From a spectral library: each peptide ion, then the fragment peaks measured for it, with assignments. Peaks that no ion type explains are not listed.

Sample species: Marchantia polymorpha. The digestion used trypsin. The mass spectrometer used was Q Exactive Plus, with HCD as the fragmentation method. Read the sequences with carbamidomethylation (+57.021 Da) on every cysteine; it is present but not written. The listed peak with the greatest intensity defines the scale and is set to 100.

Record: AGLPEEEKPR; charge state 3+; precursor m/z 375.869
101.071	5	a(2)
102.055	12	immonium E
112.087	4	immonium R-NH3
129.066	10	b(2)
157.107	2	y(1)-H2O
158.092	4	y(1)-NH3
175.119	19	y(1)
242.148	3	b(3)
272.171	11	y(2)
295.487	4	y(7)+++
320.673	3	y(5)-H2O++
356.145	5	internal-PEE
385.192	4	y(6)-H2O++
394.201	4	y(6)++
400.267	6	y(3)
433.721	4	y(7)-H2O++
442.727	100	y(7)++
485.186	3	internal-PEEE
499.271	3	y(8)++
527.779	2	y(9)++
529.307	8	y(4)
658.351	26	y(5)
787.394	26	y(6)
884.445	12	y(7)
Match probability: 99%

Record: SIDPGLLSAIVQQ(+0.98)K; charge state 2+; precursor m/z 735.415
101.071	2	immonium Q
127.086	3	internal-PG-CO
129.102	6	y(1)-H2O
130.086	4	y(1)-NH3
143.117	2	internal-GL-CO
147.113	9	y(1)
155.081	24	internal-PG
171.112	2	internal-GL
173.128	99	a(2)
185.092	8	internal-DP-CO
201.123	42	b(2)
213.087	10	internal-DP
228.134	3	internal-VQ
229.118	4	internal-ID
258.108	3	internal-QQ(+0.98)
258.144	4	y(2)-H2O
268.165	38	internal-PGL
270.108	26	internal-DPG
272.159	4	internal-LSA
276.155	7	y(2)
298.140	3	b(3)-H2O
316.150	29	b(3)
341.216	6	internal-IVQ
357.176	2	internal-VQQ(+0.98)
371.228	4	internal-GLLS
381.250	16	internal-PGLL
383.192	18	internal-IDPG
386.203	9	y(3)-H2O
387.186	7	y(3)-NH3
404.213	16	y(3)
452.213	5	b(5)-H2O
468.281	8	internal-PGLLS
470.222	7	b(5)
503.281	26	y(4)
539.316	6	internal-PGLLSA
565.296	5	b(6)-H2O
568.837	4	y(11)-H2O++
577.842	100	y(11)++
583.308	15	b(6)
616.366	16	y(5)
626.348	4	y(12)-H2O++
635.354	7	y(12)++
678.376	3	b(7)-H2O
687.402	24	y(6)
696.392	8	b(7)
726.404	2	precursor-H2O++
726.902	2	precursor-NH3++
756.420	2	y(7)-H2O
774.434	81	y(7)
869.500	2	y(8)-H2O
887.518	75	y(8)
1000.600	13	y(9)
1057.626	24	y(10)
1154.676	58	y(11)
1269.705	21	y(12)
Match probability: 98%

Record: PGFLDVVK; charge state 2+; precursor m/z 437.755
101.108	4	immonium K
120.081	33	immonium F
127.086	21	a(2)
129.102	37	y(1)-H2O
130.086	44	y(1)-NH3
147.112	65	y(1)
155.081	56	b(2)
177.102	4	internal-GF-CO
205.097	8	internal-GF
215.101	4	internal-DV
228.169	3	y(2)-H2O
246.180	28	y(2)
274.154	3	a(3)
302.150	23	b(3)
318.180	3	internal-GFL
328.185	8	internal-LDV
345.249	21	y(3)
376.185	13	internal-FLD
387.236	6	a(4)
415.233	12	b(4)
433.206	12	internal-GFLD
460.279	14	y(4)
475.253	8	internal-FLDV
512.247	13	b(5)-H2O
530.259	42	b(5)
573.360	19	y(5)
601.336	6	a(6)
629.326	10	b(6)
720.425	25	y(6)
777.448	100	y(7)
Match probability: 99%